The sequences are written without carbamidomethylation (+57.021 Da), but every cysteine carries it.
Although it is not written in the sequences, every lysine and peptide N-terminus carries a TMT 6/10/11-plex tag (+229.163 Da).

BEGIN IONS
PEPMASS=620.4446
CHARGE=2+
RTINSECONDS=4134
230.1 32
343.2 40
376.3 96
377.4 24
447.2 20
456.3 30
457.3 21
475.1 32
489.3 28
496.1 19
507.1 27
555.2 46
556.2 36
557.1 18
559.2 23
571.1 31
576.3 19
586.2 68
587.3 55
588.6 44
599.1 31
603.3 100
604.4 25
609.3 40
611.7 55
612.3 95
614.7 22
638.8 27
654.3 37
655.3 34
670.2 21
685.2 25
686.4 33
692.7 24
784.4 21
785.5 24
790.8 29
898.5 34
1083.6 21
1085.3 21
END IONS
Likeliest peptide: IIVVPLK - 99%
Modifications: only the fixed ones | Calculated monoisotopic mass: 1238.8732 Da | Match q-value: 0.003 | Source protein: Kinesin-like protein KIF13A (KIF13A, Q9H1H9) | Residues: 1664-1670 | Protein's organism: Homo sapiens | Order not shown by the fragments: none
Identified fragments: 376.3 [y1] | 586.2 [y3] | 611.7 [precursor-H2O++] | 555.2 [b3] | 343.2 [b1] | 654.3 [b4] | 456.3 [b2] | 489.3 [y2] | 685.2 [y4] | 377.4 [y1 M+1] | 784.4 [y5]

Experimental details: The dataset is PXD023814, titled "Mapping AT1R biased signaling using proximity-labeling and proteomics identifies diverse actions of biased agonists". Biological source: Homo sapiens. Recorded for this sample: material: cells (streptavidin-enriched proximity-labeled proteins); genotype: doxycycline-inducible AT1R-APEX overexpression; extract: biotin-streptavidin enrichment; method: TMT multiplexed labeling, Orbitrap. Peptides were generated by digestion with trypsin. Peptide fragmentation: CID. MS2 resolution: low (0.5 m/z tolerance).